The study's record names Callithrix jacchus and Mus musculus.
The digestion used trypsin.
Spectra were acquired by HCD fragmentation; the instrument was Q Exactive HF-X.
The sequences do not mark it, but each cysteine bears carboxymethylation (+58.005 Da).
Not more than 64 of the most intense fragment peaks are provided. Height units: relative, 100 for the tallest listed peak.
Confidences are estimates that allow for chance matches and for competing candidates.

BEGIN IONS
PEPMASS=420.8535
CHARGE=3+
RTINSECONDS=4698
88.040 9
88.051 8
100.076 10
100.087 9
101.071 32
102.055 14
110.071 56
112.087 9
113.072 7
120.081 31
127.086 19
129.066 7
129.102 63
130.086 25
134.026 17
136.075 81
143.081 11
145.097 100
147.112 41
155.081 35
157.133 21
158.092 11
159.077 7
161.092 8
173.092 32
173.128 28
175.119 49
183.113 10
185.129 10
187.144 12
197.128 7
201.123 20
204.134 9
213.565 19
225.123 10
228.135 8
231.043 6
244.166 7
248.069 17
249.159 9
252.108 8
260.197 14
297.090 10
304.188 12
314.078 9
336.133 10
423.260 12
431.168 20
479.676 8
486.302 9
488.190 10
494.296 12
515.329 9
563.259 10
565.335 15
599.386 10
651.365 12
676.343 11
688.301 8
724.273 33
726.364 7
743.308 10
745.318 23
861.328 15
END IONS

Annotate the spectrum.
m/z 175.119: y1
m/z 336.133: y2
m/z 563.259: y4
m/z 724.273: y5
m/z 861.328: y6
m/z 431.168: y6++
m/z 488.190: y7++
m/z 173.092: b2
m/z 158.092: y1-NH3
m/z 479.676: y7-NH3++
m/z 155.081: b2-H2O
m/z 145.097: a2
m/z 110.071: imm H
m/z 112.087: imm R-NH3

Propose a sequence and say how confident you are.
* TALNHCNLCR [very high]

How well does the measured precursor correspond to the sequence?
The error is 0.0 ppm relative to the theoretical m/z of 420.8535.

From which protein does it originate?
Dynamin-like GTPase OPA1, mitochondrial (Opa1, P58281, Mus musculus), residues 848 to 857; number of other genes with the same peptide: 2.

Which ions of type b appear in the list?
b2.

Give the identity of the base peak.
Ion a2 is the peak at m/z 145.097: the first 2 residues (TA), charge 1+, minus CO.